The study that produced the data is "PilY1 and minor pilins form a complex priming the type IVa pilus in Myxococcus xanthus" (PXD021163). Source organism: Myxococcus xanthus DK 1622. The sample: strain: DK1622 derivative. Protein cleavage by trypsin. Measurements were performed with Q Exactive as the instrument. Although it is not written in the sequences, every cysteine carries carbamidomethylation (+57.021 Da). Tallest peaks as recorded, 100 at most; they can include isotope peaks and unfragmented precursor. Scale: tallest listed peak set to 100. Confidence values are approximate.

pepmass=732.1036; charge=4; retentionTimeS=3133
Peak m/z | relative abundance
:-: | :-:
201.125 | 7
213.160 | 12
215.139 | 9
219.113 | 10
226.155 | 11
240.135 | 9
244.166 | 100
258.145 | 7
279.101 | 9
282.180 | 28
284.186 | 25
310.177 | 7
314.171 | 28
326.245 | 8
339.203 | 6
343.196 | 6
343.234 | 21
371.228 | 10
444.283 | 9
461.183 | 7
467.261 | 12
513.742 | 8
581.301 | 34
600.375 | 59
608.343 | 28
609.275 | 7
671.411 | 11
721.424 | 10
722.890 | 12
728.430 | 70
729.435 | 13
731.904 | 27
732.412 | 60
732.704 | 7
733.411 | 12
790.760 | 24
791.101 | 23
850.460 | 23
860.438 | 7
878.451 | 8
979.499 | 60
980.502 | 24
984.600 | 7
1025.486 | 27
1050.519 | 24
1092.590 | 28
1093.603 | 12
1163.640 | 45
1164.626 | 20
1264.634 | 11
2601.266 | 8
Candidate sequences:
1. FAWGFTTNTVYEHCESPGLGAGVTVPK	90%
Modified residues: only the fixed ones | Formula: C133H193N33O40S | Theoretical neutral mass: 2924.3803 Da | Bonds covered: 7 of 26 | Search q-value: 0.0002 | Species: Myxococcus xanthus | Order taken from the database: F1-A2, W3-L19, G22-V23, P26-K27
Assigned peaks:
y2	244.17
y3	343.23
y4	444.28
y6	600.38
y7	671.41
y8	728.43
b2	219.11
y2-H2O	226.16
internal GVT-H2O	240.14
internal GVT	258.15
y8 iso1	729.44